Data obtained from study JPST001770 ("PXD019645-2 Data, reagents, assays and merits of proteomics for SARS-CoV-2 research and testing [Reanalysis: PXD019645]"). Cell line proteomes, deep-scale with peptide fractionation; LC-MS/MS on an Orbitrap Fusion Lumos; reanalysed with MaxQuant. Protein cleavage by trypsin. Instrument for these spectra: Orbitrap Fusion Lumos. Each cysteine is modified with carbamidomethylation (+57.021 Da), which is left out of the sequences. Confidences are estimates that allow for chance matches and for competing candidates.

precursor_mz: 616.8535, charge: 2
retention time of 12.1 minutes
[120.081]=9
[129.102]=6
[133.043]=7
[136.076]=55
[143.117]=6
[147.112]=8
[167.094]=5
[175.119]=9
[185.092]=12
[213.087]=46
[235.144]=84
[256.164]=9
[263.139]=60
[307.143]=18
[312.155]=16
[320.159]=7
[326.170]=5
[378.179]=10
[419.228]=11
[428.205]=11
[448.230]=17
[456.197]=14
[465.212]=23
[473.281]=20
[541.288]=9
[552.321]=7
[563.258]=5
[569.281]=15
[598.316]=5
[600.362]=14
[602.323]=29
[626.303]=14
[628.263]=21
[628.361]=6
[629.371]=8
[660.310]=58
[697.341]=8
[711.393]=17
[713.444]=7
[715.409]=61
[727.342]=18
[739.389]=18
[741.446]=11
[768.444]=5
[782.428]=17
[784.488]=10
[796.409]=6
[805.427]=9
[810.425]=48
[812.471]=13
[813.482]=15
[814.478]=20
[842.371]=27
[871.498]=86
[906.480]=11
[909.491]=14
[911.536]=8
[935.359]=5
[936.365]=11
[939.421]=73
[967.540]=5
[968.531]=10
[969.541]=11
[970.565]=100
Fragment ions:
  970.57 y10
  871.50 y9
  235.14 a2
  715.41 y7
  263.14 b2
  136.08 imm(Y)
  602.32 y6
  814.48 y8
  473.28 y5
  419.23 b4
  256.16 internal VVG
  175.12 y1
Candidate sequences:
1. YVVGVLEAAGVR - very strong
Mods: none; Chemical formula: C56H93N15O16; Precursor mass error: -0.0 ppm; Intensity explained: 42%; Backbone bonds with an ion: 7 of 11; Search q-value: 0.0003; Neutral mass: 1231.692 Da